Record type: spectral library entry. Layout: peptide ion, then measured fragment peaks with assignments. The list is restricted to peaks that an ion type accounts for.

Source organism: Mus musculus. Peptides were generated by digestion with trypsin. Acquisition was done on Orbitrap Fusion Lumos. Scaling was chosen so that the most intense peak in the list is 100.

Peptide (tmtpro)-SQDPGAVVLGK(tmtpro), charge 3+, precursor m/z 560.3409
<155.08, 12> <int PG>
<226.12, 11> <int PGA>
<305.22, 12> <whole tag>
<392.25, 6> <b1>
<451.32, 32> <y1>
<508.34, 66> <y2>
<520.31, 10> <b2>
<618.31, 4> <b3-NH3>
<621.43, 37> <y3>
<635.33, 100> <b3>
<720.50, 15> <y4>
<789.41, 35> <b5>
<860.45, 80> <b6>
<959.51, 17> <b7>
How sure: secure

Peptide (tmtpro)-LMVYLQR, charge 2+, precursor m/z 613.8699
<101.07, 13> <imm. Q>
<104.05, 12> <imm. M>
<112.09, 15> <imm. R-NH3>
<136.08, 72> <imm. Y>
<158.09, 16> <y1-NH3>
<175.12, 100> <y1>
<286.15, 24> <y2-NH3>
<290.17, 9> <y4++>
<303.18, 11> <y2>
<305.22, 20> <whole tag>
<390.31, 17> <a1>
<405.21, 8> <int YLQ>
<416.26, 17> <y3>
<418.30, 37> <b1>
<549.34, 58> <b2>
<579.33, 22> <y4>
<648.41, 68> <b3>
<783.48, 13> <a4>
<809.44, 15> <y6>
<811.48, 48> <b4>
How sure: secure

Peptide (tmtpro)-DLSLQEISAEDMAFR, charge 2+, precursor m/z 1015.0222
<120.08, 20> <imm. F>
<158.09, 13> <y1-NH3>
<175.12, 47> <y1>
<201.12, 9> <int LS>
<305.16, 21> <y2-NH3>
<420.24, 60> <b1>
<524.27, 100> <y4>
<533.33, 20> <b2>
<620.36, 32> <b3>
<639.30, 29> <y5>
<733.44, 13> <b4>
<839.37, 10> <y7>
<861.51, 22> <b5>
<990.54, 21> <b6>
<1609.81, 10> <y14>
How sure: secure